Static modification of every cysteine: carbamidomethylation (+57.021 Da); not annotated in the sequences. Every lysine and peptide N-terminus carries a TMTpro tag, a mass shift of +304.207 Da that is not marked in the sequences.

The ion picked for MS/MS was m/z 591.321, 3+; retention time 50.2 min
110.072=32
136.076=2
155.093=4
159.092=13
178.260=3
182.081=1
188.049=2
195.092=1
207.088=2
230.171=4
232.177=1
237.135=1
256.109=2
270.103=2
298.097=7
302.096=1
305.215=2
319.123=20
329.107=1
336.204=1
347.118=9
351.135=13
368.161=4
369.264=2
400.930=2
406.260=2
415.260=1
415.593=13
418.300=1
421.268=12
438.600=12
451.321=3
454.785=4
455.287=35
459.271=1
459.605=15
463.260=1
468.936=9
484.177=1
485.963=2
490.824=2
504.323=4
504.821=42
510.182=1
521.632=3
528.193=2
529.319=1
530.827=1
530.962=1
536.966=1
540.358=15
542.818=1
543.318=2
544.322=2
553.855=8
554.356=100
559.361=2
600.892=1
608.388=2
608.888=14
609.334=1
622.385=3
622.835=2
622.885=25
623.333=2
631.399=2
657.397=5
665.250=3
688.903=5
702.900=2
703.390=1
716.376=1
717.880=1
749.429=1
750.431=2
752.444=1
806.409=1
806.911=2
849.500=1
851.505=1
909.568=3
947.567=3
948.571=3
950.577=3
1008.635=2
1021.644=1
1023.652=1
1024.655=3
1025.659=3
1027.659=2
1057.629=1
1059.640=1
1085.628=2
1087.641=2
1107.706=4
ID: KGDVVHCWY
Match probability: 0.99
Close rivals: none close
Formula: C69[13C]14H124N16[15N]4O20S | Matched intensity: 58% | Cleavages seen: 7 of 8 | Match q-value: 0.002 | Protein's organism: Mus musculus | Peptide ends: one end was not made by the enzyme | Order not fixed by the main ion series: G2-D3
Peak annotations: 110.072 (immonium H); 136.076 (immonium Y); 159.092 (immonium W); 182.081 (y_1); 237.135 (internal VH); 270.103 (internal HC-28); 298.097 (internal HC); 305.215 (tag ion); 319.123 (internal CW-28); 336.204 (internal VVH); 347.118 (internal CW); 368.161 (y_2); 369.264 (b_1^2+); 455.287 (b_3^2+); 484.177 (internal HCW); 504.821 (b_4^2+); 510.182 (y_3-18); 528.193 (y_3); 554.356 (b_5^2+); 622.885 (b_6^2+); 665.250 (y_4); 702.900 (b_7^2+); 909.568 (b_3); 1008.635 (b_4); 1107.706 (b_5)

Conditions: Organism of origin: Mus musculus. Experimental condition: material: heart. Cleavage enzyme: trypsin. Which instrument and fragmentation? Orbitrap Fusion Lumos and HCD.